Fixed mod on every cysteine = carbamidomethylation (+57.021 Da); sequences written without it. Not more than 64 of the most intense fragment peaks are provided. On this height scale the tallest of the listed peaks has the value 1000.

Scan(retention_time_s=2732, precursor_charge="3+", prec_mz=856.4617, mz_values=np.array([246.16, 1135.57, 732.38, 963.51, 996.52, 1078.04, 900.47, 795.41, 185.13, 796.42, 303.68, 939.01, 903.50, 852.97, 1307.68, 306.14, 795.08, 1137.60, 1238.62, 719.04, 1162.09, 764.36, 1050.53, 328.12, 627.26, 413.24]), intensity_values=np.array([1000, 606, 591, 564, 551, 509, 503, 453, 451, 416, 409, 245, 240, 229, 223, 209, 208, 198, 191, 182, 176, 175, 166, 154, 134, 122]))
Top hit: ALIDYDATLKPSLSSAGFVTRDAR, 90%
Molecular formula: C113H183N31O37
Mass error: +9.4 ppm
Share of listed intensity explained: 63%
Bonds covered: 10 of 23
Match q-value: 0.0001
Source protein: Small ribosomal subunit protein uS9 (rpsI, A0A0J5WJ52)
Position in protein: 86-109
Order taken from the database: A1-L2, P11-D22, A23-R24
Ions assigned: b2+ 185.13, y2+ 246.16, b4+ 413.24, y14++ 732.38, y22+++ 795.08, y22+++ 13C 795.41, y15++ 796.42, y16++ 852.97, y17++ 903.50, y18++ 939.01, y19++ 996.52, y20++ 1078.04, y21++ 1135.57

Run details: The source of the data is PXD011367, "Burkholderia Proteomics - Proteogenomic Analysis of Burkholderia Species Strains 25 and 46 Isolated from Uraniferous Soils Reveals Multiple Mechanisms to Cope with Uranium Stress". In terms of species, the sample is from Burkholderia sp. H5.7(2011). Proteolytic enzyme: trypsin. Which instrument? Q Exactive.